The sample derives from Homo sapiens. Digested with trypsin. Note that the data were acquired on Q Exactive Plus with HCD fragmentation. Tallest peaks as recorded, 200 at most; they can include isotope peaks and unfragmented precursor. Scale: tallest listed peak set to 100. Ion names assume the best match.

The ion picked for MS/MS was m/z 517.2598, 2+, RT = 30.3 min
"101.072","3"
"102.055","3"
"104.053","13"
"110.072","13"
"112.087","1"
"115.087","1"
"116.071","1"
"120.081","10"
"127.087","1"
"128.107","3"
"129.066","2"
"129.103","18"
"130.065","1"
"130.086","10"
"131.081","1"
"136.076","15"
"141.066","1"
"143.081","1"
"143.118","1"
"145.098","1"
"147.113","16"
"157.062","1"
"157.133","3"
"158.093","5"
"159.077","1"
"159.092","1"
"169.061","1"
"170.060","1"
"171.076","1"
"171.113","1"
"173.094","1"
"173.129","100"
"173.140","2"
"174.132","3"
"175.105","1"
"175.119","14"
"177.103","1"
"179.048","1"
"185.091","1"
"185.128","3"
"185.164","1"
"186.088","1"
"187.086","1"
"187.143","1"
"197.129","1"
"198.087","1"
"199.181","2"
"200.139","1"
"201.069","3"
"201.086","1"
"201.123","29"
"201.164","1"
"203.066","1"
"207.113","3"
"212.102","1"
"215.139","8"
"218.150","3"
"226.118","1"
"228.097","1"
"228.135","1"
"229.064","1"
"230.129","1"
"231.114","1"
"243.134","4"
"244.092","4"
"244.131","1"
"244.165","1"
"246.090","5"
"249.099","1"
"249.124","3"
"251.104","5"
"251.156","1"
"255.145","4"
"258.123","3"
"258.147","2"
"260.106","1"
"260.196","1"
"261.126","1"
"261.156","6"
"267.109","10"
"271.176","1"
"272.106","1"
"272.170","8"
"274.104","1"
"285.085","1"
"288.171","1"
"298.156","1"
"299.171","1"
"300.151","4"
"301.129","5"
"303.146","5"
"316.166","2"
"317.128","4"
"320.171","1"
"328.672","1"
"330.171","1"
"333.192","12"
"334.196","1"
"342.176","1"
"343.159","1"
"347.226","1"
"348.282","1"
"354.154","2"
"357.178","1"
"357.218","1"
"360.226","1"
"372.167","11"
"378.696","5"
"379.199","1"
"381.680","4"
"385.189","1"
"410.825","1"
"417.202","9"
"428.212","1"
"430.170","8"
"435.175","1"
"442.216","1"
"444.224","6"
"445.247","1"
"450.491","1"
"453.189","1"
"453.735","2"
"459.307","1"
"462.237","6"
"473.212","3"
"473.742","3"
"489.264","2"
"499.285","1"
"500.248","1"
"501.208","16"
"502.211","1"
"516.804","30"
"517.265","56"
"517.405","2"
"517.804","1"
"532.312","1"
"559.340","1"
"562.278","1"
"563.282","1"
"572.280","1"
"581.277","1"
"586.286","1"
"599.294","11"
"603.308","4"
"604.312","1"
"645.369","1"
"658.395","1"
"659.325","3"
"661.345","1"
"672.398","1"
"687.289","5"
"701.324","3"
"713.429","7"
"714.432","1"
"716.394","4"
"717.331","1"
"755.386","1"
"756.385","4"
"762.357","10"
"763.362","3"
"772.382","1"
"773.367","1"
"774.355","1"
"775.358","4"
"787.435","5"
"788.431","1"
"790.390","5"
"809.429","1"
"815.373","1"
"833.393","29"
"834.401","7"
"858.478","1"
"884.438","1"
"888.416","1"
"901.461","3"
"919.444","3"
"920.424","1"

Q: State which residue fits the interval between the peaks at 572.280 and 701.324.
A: They sit 129.044 apart, and that matches glutamate (E) (residue mass 129.043).

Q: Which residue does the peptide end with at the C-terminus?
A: K, lysine.

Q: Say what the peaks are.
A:
y1+	147.113
y2+	333.192
y3+	462.237
y4+	599.294
y4++	300.151
y5+	762.357
y5++	381.680
y6+	833.393
y6++	417.202
y7++	473.742
b2+	201.123
b5+	572.280
b6+	701.324
y1-H2O+	129.103
y1-NH3+	130.086
y2-NH3+	316.166
y3-H2O+	444.224
y4-H2O+	581.277
y6-H2O+	815.373
a2+	173.129
a3+	244.165
internal LA-CO	157.133
internal LA	185.128
internal HE-H2O	249.099
internal HE	267.109
internal YH	301.129
internal AYH	372.167
internal YHE	430.170
internal HEW-H2O	435.175
internal HEW	453.189
internal AYHE	501.208
immonium E	102.055
immonium H	110.072
immonium Y	136.076
immonium W	159.092
a2+ 13C	174.132
y2+ 13C	334.196
internal AYHE 13C	502.211
y5+ 13C	763.362
y6+ 13C	834.401

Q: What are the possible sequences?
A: SLAYHEWK
Certainty: 99%

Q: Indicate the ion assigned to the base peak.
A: The ion observed at m/z 173.129 is a2+. It represents the first 2 residues (SL), charge 1+, minus CO.

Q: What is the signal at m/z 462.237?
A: The annotation at m/z 462.237 is y3+, which stands for the last 3 residues (EWK), charge 1+.

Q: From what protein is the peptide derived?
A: Butyrophilin subfamily 3 member A3 (BTN3A3, O00478), residues 326 to 333.